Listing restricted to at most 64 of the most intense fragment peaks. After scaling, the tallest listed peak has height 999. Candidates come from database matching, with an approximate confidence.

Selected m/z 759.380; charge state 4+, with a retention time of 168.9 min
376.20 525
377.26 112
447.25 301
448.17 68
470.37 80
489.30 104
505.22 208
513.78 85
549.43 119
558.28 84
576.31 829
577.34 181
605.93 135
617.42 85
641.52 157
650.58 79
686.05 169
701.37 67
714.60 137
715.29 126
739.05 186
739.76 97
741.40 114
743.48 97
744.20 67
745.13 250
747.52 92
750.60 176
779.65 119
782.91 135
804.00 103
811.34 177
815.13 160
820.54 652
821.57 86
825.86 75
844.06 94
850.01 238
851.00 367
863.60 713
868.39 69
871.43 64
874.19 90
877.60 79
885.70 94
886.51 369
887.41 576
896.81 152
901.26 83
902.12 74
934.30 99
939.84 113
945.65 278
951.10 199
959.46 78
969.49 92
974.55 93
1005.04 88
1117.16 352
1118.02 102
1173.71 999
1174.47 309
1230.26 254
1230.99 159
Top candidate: LSDVDRDGM[Oxidation]LDDEEFALASHLIEAK[TMT6plex]
Confidence: 99%
Modifications: oxidation on M9 and a TMT 6/10/11-plex tag on K25 | Theoretical neutral mass: 3033.4804 Da | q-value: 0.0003 | Protein's organism: Homo sapiens | Measured neutral mass: 3033.491 Da
Marked peaks:
y1: 376.20
y1 isotope: 377.26
y2: 447.25
y2 isotope: 448.17
y6^2: 470.37
y7^2: 513.78
y8^2: 549.43
y3-H2O: 558.28
y3: 576.31
y3 isotope: 577.34
y9^2: 605.93
b11^2: 617.42
y10^2: 641.52
y12^2: 779.65
b21^3: 782.91
b14^2: 804.00
b22^3: 820.54
y13^2: 844.06
b23^3: 863.60
y21^3: 874.19
b15^2: 877.60
b24^3: 887.41
y23^3: 945.65
y15^2: 959.46
b17^2: 969.49
y24^3: 974.55
b18^2: 1005.04
b20^2: 1117.16
b21^2: 1173.71
b22^2: 1230.26

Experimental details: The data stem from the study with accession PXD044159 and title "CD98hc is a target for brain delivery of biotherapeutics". Sample: Homo sapiens. Peptides were produced with trypsin as the protease. Instrument = Orbitrap Fusion; fragmentation = CID. Fragments were measured at unit resolution, so match them within 0.5 m/z.